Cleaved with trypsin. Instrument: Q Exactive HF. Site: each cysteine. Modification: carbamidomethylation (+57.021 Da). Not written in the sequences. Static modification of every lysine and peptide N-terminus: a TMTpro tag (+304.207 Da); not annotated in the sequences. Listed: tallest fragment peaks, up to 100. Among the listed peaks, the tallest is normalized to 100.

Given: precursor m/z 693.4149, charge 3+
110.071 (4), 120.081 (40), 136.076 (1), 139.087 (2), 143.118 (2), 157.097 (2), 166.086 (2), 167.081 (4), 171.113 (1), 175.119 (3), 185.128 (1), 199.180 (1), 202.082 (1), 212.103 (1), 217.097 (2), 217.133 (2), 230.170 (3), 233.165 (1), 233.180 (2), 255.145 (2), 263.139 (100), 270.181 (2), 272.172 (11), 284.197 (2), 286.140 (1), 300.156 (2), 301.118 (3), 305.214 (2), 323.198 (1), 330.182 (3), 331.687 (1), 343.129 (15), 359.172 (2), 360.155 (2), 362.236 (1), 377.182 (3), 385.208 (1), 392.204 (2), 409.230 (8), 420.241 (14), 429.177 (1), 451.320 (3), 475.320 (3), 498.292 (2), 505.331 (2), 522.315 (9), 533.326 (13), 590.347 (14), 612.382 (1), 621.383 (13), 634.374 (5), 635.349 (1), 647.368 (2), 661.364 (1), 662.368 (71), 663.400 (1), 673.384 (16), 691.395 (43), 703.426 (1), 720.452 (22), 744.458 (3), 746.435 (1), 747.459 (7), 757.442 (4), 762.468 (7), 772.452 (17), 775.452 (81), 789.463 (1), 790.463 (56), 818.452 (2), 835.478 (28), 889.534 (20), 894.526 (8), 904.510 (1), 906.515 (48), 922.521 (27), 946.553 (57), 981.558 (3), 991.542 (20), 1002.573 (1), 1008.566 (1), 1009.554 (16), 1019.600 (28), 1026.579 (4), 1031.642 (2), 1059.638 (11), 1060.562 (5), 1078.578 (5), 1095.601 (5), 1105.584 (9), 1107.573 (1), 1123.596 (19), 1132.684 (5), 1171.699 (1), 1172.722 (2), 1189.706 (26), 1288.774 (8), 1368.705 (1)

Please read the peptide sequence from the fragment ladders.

The uncharged mass of the precursor at m/z 693.4149 (3+) is 2077.223 Da.

y-ion series, C-terminus onward, starting at 19.018 (water plus a proton):
y1 175.119: +156.101 = R
y2 272.172: +97.053 = P
y3 409.230: +137.058 = H
y4 522.315: +113.085 = L/I
y5 621.383: +99.068 = V
y6 720.452: +99.069 = V
y7 835.478: +115.026 = D
y8 906.515: +71.037 = A
y9 1019.600: +113.085 = L/I
y10 1132.684: +113.084 = L/I
y11 1189.706: +57.022 = G
y12 1288.774: +99.068 = V
Whole peptide (MH+) minus the last y ion: 789.46 = a gap of unknown composition

b fragments, read from the N-terminus, starting with one proton (1.007):
b1 362.236: +361.229 = G with the terminal +304.21
b2 475.320: +113.084 = L/I
b3 590.347: +115.027 = D
b4 691.395: +101.048 = T
b5 790.463: +99.068 = V
b6 889.534: +99.071 = V
b7 946.553: +57.019 = G
b8 1059.638: +113.085 = L/I
b9 1172.722: +113.084 = L/I

matched_peptide = GLDTVVGLLADVVLHPR; calculated_mass = 2077.222 Da. Caveat: nothing in these steps tells L from I.

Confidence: 99%
Interpreted peaks: 175.119 -> y1; 272.172 -> y2; 409.230 -> y3; 522.315 -> y4; 621.383 -> y5; 720.452 -> y6; 835.478 -> y7; 906.515 -> y8; 1019.600 -> y9; 1132.684 -> y10; 1189.706 -> y11; 1288.774 -> y12; 362.236 -> b1; 475.320 -> b2; 590.347 -> b3; 691.395 -> b4; 790.463 -> b5; 889.534 -> b6; 946.553 -> b7; 1059.638 -> b8; 1172.722 -> b9; 255.145 -> y2-NH3; 392.204 -> y3-NH3; 703.426 -> y6-NH3; 818.452 -> y7-NH3; 1002.573 -> y9-NH3; 1171.699 -> y11-H2O; 673.384 -> b4-H2O; 772.452 -> b5-H2O; 663.400 -> a4; 762.468 -> a5; 1031.642 -> a8; 143.118 -> int GL-CO; 157.097 -> int VG; 171.113 -> int GL; 185.128 -> int LA; 270.181 -> int VGL; 284.197 -> int GLL; 286.140 -> int ADV; 300.156 -> int LAD; 385.208 -> int ADVV; 110.071 -> immonium H; 305.214 -> cleaved tag